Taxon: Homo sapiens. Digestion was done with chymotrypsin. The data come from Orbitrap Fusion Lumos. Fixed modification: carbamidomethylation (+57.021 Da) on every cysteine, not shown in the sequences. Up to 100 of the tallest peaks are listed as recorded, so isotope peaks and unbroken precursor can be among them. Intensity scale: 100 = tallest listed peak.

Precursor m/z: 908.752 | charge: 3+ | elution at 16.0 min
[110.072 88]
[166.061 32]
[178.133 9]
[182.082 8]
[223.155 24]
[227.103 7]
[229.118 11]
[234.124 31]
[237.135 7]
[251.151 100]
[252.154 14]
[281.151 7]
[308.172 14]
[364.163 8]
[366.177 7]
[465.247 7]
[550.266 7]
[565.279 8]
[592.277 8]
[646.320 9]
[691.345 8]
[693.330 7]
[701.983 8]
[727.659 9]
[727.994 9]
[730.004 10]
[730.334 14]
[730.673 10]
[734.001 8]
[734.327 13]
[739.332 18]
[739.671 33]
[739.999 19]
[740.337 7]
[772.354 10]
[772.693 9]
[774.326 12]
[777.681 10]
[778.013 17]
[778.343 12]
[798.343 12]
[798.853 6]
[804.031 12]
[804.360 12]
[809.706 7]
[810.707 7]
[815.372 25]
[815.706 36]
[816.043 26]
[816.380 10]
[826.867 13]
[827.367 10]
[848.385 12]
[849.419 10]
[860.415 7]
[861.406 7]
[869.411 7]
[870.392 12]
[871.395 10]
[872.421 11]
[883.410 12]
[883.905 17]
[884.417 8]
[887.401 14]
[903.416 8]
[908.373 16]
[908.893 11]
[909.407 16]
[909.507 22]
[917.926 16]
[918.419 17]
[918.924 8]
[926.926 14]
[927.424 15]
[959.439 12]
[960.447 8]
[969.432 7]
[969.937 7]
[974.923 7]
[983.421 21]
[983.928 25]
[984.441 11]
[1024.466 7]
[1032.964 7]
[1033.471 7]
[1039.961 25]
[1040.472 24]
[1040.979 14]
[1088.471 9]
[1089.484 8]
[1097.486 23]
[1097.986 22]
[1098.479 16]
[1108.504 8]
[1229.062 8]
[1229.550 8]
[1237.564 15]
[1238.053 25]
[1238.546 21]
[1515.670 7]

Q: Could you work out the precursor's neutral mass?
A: That works out to 2723.234 Da: (m/z − 1.00728) × 3.

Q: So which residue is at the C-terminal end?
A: Y, tyrosine.

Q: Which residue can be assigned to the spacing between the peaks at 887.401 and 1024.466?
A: The residue mass of histidine (H) is 137.059, which matches the gap of 137.065.

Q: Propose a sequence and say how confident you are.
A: LHGQEQGHHGQEEQGLSPEHVEVY
Probability: 99%
Other contenders: nothing close

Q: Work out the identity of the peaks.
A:
- 110.07: Imm-H
- 182.08: y1
- 223.16: a2
- 227.10: internal PE
- 229.12: internal VE
- 237.14: internal HV
- 251.15: b2
- 252.15: b2 iso1
- 281.15: y2
- 308.17: b3
- 364.16: internal PEH
- 366.18: internal EHV
- 465.25: internal HVEV
- 565.28: b5
- 592.28: internal PEHVE
- 646.32: y5
- 691.35: internal PEHVEV
- 693.33: b6
- 734.33: b13²⁺
- 798.34: b14²⁺
- 826.87: b15²⁺
- 827.37: b15²⁺ iso1
- 869.41: b8-H2O
- 870.39: b8-NH3
- 871.40: b8-NH3 iso1
- 872.42: y7
- 883.41: b16²⁺
- 883.91: b16²⁺ iso1
- 887.40: b8
- 917.93: b17-H2O²⁺
- 926.93: b17²⁺
- 927.42: b17²⁺ iso1
- 959.44: y8
- 960.45: y8 iso1
- 1024.47: b9
- 1039.96: b19²⁺
- 1040.47: b19²⁺ iso1
- 1040.98: b19²⁺ iso2
- 1108.50: b20²⁺
- 1229.06: y22-NH3²⁺
- 1237.56: y22²⁺
- 1515.67: y13

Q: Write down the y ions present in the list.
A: y1, y2, y5, y7, y8, y13 and y22.

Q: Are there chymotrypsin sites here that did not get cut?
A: Total missed: 2 (after L1 and L16).